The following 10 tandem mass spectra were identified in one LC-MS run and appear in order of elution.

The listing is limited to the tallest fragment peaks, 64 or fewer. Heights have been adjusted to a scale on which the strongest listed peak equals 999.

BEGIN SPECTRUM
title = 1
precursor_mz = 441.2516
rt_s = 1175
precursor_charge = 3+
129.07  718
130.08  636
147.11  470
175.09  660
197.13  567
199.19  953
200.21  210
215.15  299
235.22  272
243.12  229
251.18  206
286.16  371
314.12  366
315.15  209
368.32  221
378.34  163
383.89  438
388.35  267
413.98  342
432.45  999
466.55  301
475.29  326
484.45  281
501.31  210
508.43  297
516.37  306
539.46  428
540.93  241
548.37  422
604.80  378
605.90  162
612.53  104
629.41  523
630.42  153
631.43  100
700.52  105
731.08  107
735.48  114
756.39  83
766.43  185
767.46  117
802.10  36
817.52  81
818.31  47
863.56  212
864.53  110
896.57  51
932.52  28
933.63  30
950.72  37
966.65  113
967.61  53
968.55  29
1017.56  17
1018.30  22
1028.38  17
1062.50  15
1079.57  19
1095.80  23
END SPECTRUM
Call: LLECPHLNVRK
Chance of being right: 90%
Other possibilities: nothing close
Fragment ions: 129.07 y1-H2O; 147.11 y1; 199.19 a2; 383.89 y6^2; 432.45 y7^2; 501.31 b9-H2O^2; 516.37 y4; 548.37 y9^2; 604.80 y10^2; 629.41 y5; 630.42 y5 M+1; 766.43 y6; 767.46 y6 M+1; 863.56 y7; 864.53 y7 M+1; 966.65 y8; 967.61 y8 M+1; 1095.80 y9

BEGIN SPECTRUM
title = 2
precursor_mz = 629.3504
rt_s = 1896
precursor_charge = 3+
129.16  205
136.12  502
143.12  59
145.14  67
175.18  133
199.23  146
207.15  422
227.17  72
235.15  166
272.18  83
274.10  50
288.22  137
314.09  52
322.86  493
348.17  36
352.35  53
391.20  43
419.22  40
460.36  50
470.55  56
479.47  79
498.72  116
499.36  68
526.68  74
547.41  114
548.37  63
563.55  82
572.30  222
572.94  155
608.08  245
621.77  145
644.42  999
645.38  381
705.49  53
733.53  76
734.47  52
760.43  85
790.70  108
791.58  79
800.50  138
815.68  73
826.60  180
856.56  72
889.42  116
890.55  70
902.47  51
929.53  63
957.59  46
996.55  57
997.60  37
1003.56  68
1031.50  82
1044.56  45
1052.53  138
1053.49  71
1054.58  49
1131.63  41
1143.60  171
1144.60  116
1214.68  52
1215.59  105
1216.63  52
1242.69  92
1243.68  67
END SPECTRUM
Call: KIRLDTETEGVPSTAIR
Chance of being right: 99%
Other possibilities: nothing close
Intensity explained: 44%
Fragment ions: 175.18 y1; 288.22 y2; 322.86 y6^2; 460.36 y4; 479.47 b8^2; 547.41 y5; 563.55 b10-H2O^2; 572.30 b10^2; 621.77 b11^2 or y12-H2O^2; 644.42 y6; 645.38 y6 M+1; 800.50 y8; 856.56 b7; 929.53 y9; 957.59 b8; 1143.60 b10; 1144.60 b10 M+1; 1242.69 b11

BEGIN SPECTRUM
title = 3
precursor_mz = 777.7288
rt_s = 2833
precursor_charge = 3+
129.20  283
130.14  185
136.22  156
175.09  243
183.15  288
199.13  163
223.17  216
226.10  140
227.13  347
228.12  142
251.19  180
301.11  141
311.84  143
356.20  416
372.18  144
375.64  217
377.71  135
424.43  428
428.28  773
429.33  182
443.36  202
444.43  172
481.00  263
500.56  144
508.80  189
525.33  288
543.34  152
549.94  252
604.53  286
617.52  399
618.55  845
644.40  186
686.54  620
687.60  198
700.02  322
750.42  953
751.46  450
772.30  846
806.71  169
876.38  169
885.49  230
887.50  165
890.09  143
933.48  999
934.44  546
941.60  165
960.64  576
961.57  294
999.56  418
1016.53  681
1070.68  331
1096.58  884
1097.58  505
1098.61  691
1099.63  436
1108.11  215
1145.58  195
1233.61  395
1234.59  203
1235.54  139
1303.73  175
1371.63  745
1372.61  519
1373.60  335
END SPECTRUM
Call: SRDALTQINVHYGGVQNLCSR
Chance of being right: 90%
Other possibilities: nothing close
Fragment ions: 136.22 Y immonium; 175.09 y1; 183.15 y3^2; 226.10 b2-H2O; 227.13 b2-NH3; 443.36 b8^2; 500.56 b9^2; 525.33 b5-H2O; 543.34 b5; 549.94 b10^2; 617.52 y11^2; 618.55 b11^2; 644.40 b6; 700.02 b12^2; 806.71 b15^2; 876.38 y8; 885.49 b8; 933.48 y9; 934.44 y9 M+1; 999.56 b9; 1096.58 y10; 1097.58 y10 M+1; 1098.61 b10; 1099.63 b10 M+1; 1233.61 y11; 1234.59 y11 M+1

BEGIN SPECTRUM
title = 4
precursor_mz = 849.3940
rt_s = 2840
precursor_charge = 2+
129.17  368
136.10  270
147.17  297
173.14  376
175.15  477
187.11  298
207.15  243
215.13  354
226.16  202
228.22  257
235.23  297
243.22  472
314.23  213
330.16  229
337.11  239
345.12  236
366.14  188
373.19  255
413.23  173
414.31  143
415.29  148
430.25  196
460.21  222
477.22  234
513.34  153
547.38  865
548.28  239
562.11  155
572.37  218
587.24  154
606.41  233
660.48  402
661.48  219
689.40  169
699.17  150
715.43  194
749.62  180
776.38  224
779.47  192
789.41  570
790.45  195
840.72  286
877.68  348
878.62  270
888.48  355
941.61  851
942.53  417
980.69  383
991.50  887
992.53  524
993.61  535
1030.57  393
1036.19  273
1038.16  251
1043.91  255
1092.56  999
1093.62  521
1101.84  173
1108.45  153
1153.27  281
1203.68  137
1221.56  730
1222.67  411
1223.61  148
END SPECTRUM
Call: FSNQETCVEIGESVR
Chance of being right: 90%
Other possibilities: nothing close
Fragment ions: 175.15 y1; 207.15 a2; 235.23 b2; 460.21 b4-NH3; 477.22 b4; 547.38 y5; 548.28 y5 M+1; 606.41 b5; 660.48 y6; 661.48 y6 M+1; 689.40 b6-H2O; 789.41 y7; 790.45 y7 M+1; 888.48 y8; 991.50 y9; 992.53 y9 M+1; 1092.56 y10; 1093.62 y10 M+1; 1221.56 y11; 1222.67 y11 M+1

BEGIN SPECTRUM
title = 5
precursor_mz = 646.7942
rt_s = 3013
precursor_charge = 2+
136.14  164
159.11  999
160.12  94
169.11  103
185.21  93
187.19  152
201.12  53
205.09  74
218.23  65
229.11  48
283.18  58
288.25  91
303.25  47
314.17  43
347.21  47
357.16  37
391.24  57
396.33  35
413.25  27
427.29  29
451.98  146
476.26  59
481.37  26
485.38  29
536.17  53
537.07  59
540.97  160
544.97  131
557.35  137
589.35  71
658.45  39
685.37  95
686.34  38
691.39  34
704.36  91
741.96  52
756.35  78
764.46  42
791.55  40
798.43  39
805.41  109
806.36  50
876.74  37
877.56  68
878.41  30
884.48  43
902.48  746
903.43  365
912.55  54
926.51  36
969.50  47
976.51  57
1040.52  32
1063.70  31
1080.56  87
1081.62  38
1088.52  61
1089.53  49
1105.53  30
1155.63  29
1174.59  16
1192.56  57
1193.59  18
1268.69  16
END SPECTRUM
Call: TCWPTDLEEAK
Chance of being right: 90%
Other possibilities: nothing close
Fragment ions: 159.11 W immonium; 187.19 b2-H2O; 201.12 y2-NH3; 205.09 b2; 218.23 y2; 347.21 y3; 391.24 b3; 451.98 y8^2; 476.26 y4; 544.97 y9^2; 704.36 y6; 805.41 y7; 806.36 y7 M+1; 884.48 y8-H2O; 902.48 y8; 903.43 y8 M+1; 1088.52 y9; 1089.53 y9 M+1; 1174.59 y10-NH3

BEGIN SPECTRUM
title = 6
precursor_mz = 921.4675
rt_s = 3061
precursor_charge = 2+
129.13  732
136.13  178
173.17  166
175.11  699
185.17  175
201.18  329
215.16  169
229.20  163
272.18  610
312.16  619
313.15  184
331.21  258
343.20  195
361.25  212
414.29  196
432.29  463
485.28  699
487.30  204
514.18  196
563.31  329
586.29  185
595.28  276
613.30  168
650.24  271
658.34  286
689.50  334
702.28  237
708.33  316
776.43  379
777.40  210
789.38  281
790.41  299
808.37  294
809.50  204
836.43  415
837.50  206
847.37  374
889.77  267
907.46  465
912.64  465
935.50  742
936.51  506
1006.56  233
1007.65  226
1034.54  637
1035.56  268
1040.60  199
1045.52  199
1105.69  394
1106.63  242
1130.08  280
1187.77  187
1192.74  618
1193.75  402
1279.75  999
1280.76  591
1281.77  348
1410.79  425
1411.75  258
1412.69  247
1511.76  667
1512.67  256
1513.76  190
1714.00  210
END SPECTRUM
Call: KCVTMSSAVVQLYAADR
Chance of being right: 90%
Other possibilities: nothing close
Fragment ions: 136.13 Y immonium; 175.11 y1; 215.16 b2-NH3; 272.18 y2-H2O; 331.21 b3; 343.20 y3-H2O; 361.25 y3; 414.29 b4-H2O or y4-H2O; 432.29 y4 or b4; 563.31 b5; 595.28 y5; 650.24 b6; 708.33 y6; 790.41 b8-H2O; 808.37 b8; 836.43 y7; 837.50 y7 M+1; 907.46 b9; 912.64 p-H2O^2; 935.50 y8; 936.51 y8 M+1; 1006.56 b10; 1034.54 y9; 1035.56 y9 M+1; 1105.69 y10; 1106.63 y10 M+1; 1192.74 y11; 1193.75 y11 M+1; 1279.75 y12; 1280.76 y12 M+1; 1410.79 y13; 1411.75 y13 M+1; 1511.76 y14; 1512.67 y14 M+1; 1714.00 y16

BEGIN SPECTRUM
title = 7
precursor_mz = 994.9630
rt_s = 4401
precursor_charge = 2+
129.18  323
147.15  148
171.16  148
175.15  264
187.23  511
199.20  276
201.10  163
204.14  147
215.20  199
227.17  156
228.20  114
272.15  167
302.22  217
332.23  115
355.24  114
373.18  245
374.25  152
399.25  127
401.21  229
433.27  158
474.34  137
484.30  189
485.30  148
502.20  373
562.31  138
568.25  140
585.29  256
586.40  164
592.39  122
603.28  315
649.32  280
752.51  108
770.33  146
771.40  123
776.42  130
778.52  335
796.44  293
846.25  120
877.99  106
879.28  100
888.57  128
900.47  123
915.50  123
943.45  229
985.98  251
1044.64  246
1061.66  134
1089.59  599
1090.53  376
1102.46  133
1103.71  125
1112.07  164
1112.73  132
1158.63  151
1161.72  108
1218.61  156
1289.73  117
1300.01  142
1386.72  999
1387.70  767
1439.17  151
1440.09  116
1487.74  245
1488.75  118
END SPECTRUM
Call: TPCAETPAEPVDWAFAQR
Chance of being right: 90%
Other possibilities: nothing close
Fragment ions: 171.16 a2; 175.15 y1; 199.20 b2; 302.22 b3; 355.24 b4-H2O; 373.18 b4; 374.25 y3; 484.30 b5-H2O; 502.20 b5; 585.29 b6-H2O; 592.39 y5; 603.28 b6; 771.40 b8; 778.52 y6; 900.47 b9; 985.98 p-H2O^2; 1089.59 y9; 1090.53 y9 M+1; 1218.61 y10; 1289.73 y11; 1386.72 y12; 1387.70 y12 M+1; 1487.74 y13; 1488.75 y13 M+1

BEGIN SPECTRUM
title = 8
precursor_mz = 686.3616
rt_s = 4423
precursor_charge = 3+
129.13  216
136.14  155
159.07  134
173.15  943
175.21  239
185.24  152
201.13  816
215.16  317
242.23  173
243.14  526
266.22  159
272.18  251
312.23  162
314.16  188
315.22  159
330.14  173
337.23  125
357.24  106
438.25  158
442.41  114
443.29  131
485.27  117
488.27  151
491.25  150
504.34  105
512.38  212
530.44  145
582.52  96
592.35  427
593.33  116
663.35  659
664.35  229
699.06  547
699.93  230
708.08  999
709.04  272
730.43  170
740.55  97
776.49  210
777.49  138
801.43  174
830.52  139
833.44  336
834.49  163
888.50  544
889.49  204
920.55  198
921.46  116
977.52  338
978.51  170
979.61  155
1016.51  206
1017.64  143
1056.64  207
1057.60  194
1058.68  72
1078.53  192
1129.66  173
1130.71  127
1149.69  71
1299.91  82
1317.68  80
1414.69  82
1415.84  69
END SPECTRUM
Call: TVLSELPPAATGSGLATNVCR
Chance of being right: 90%
Other possibilities: nothing close
Fragment ions: 173.15 a2; 175.21 y1; 201.13 b2; 314.16 b3; 491.25 y4; 512.38 b5-H2O; 530.44 b5; 592.35 y5; 593.33 y5 M+1; 663.35 y6; 664.35 y6 M+1; 699.06 y15-H2O^2; 708.08 y15^2; 740.55 b7; 776.49 y7; 833.44 y8; 834.49 y8 M+1; 920.55 y9; 921.46 y9 M+1; 977.52 y10; 1078.53 y11; 1149.69 y12; 1317.68 y14; 1414.69 y15; 1415.84 y15 M+1

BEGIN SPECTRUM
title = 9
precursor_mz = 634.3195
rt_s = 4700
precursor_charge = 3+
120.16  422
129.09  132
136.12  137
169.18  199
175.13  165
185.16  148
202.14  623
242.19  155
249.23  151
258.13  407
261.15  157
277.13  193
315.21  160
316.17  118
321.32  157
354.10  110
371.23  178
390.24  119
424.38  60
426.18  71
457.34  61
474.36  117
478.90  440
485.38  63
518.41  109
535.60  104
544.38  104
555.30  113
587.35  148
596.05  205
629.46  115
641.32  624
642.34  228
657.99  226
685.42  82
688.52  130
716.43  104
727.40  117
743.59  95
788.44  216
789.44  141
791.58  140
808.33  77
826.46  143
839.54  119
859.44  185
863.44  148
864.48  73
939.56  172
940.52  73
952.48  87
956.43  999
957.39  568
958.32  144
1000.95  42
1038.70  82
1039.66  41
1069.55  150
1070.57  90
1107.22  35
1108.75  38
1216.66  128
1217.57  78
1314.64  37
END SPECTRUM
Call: SNLQEIFLPAFPCHER
Chance of being right: 90%
Other possibilities: nothing close
Fragment ions: 120.16 F immonium; 175.13 y1; 185.16 b2-NH3; 202.14 b2; 315.21 b3; 321.32 y5^2; 424.38 y3-NH3; 426.18 b4-NH3; 478.90 y8^2; 535.60 y9^2; 544.38 y4 or a5; 555.30 b5-NH3; 641.32 y5; 642.34 y5 M+1; 685.42 b6; 788.44 y6; 789.44 y6 M+1; 859.44 y7; 956.43 y8; 957.39 y8 M+1; 1069.55 y9; 1070.57 y9 M+1; 1216.66 y10; 1217.57 y10 M+1

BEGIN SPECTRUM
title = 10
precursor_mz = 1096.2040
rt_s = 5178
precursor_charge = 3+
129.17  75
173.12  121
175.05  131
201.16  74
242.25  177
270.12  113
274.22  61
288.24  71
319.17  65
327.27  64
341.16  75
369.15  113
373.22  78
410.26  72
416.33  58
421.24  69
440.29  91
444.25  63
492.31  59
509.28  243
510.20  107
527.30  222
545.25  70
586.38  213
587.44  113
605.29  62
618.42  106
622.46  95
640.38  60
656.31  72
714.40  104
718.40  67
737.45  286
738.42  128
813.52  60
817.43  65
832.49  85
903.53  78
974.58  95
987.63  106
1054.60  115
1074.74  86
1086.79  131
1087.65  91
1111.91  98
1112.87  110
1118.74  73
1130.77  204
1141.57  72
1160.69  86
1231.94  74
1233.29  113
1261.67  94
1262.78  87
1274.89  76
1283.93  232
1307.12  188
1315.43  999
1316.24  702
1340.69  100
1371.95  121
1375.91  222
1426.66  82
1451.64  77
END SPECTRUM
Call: SISVSALPASDSPTPSFSEGLSDTCIPLHASGR
Chance of being right: 90%
Other possibilities: nothing close
Fragment ions: 173.12 a2; 175.05 y1; 201.16 b2; 270.12 b3-H2O; 288.24 b3; 319.17 y3; 369.15 b4-H2O or y7^2; 373.22 y4-NH3; 509.28 y5-H2O; 510.20 y5-H2O M+1; 527.30 y5; 545.25 b6; 622.46 y6-H2O; 737.45 y7; 738.42 y7 M+1; 832.49 y8-H2O; 987.63 y19^2; 1054.60 y10; 1086.79 y21^2; 1315.43 y26^2; 1371.95 y27^2 or b28-H2O^2; 1426.66 y14

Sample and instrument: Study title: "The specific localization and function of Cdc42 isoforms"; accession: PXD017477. organism=Homo sapiens. The study asks whether the two splice isoforms of CDC42, the ubiquitous (CDC42u) and the brain isoform (CDC42b), bind different partners. GFP-tagged constitutively active forms of each isoform, and a GFP-only control, were expressed in HEK cells and pulled down with GFP-Trap beads. Co-precipitated proteins were identified by LC-MS/MS with 4 replicates per condition. Proteolysis: trypsin. Peptides were fragmented with HCD and the spectra were recorded on Orbitrap Fusion. The fragment scans are low resolution (about ±0.5 m/z).